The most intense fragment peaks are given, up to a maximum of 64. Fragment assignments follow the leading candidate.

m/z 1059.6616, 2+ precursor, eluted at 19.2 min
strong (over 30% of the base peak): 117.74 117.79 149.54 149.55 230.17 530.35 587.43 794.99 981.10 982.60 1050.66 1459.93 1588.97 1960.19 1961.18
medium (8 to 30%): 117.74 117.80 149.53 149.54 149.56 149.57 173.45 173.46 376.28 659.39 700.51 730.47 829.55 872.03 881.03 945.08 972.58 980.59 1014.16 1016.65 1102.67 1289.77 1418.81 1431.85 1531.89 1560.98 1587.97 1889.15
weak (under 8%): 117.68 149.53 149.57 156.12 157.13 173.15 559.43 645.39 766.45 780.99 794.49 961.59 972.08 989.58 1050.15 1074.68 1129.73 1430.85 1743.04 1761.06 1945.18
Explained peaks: intact tag (230.17), y1+ (376.28), y3+ (530.35), a1+ (559.43), b1+ (587.43), y7++ (645.39), y4+ (659.39), b2+ (700.51), b6++ (730.47), y9++ (766.45), b7++ (794.99), b3+ (829.55), b9++ (872.03), a4+ (961.59), b4+ (989.58), y5+ (1016.65), prec-H2O++ (1050.66), a5+ (1074.68), b5+ (1102.67), y6+ (1129.73), y7+ (1289.77), y8+ (1418.81), b6+ (1459.93), y9+ (1531.89), a7+ (1560.98), b7+ (1588.97), b9+ (1743.04)
Best match: [+229.1629]-K[+229.1629]LEC[+57.0215]LK[+229.1629]EPGK[+229.1629]
ID confidence: confident
Modified residues: a TMT 6/10/11-plex tag on the N-terminus, a TMT 6/10/11-plex tag on K1, carbamidomethylation on C4, a TMT 6/10/11-plex tag on K6 and a TMT 6/10/11-plex tag on K10
Molecular formula: C84[13C]16H172N18[15N]4O24S
Calculated mass: 2117.3054 Da
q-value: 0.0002
Protein match: Calcium-binding tyrosine phosphorylation-regulated protein (CABYR, O75952)
Position in protein: 79-88
Order not fixed by the main ion series: P8-G9

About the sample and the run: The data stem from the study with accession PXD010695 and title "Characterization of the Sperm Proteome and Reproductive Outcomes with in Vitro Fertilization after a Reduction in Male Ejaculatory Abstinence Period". The sample was obtained from Homo sapiens. Recorded for this sample: material: sperm from semen; clinical group: normal. The protein sample was treated with trypsin for digestion. The instrument in this experiment was Orbitrap Fusion; ions were fragmented by HCD.